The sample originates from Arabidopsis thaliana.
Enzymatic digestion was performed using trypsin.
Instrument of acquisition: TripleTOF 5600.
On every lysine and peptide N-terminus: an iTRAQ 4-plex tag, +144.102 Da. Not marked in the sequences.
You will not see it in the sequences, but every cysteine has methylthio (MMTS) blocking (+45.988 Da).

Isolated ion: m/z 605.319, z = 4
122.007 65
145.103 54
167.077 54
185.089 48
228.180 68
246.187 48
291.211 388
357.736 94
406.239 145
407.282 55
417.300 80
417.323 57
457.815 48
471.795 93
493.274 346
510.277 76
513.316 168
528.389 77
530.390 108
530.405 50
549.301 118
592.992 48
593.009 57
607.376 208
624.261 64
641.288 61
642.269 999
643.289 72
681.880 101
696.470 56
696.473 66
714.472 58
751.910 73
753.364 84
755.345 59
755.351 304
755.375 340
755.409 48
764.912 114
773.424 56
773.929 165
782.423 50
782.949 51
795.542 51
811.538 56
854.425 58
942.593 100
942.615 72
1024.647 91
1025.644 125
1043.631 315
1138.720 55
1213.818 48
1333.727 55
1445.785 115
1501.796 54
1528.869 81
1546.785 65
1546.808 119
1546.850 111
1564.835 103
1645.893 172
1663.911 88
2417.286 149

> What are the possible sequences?
KLPSVETLGCTTVICSDK (prob. 99%)

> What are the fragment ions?
y1 291.211
b4²⁺ 357.736
y2 406.239
b5²⁺ 407.282
b1 417.300
b6²⁺ 471.795
y3 493.274
b7-H2O²⁺ 513.316
b2 530.390
b9²⁺ 607.376
y4-H2O 624.261
y4 642.269
b10²⁺ 681.880
b4-H2O 696.470
b4 714.472
y5 755.351
b12-H2O²⁺ 773.929
b5-H2O 795.542
y6 854.425
b6 942.593
b7-H2O 1025.644
b7 1043.631
b8-H2O 1138.720
b11-H2O 1445.785
b12-H2O 1546.808
b12 1564.835
b13-H2O 1645.893
b13 1663.911

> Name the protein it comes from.
Calcium-transporting ATPase 1, endoplasmic reticulum-type (ECA1, P92939), residues 367 to 384 (other genes whose proteins hold it: 11).

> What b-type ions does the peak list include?
b1, b2, b4, b5, b6, b7, b9, b10, b12 and b13.

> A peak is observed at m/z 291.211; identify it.
Peak m/z 291.211 -> y1: the last residue (K), charge 1+.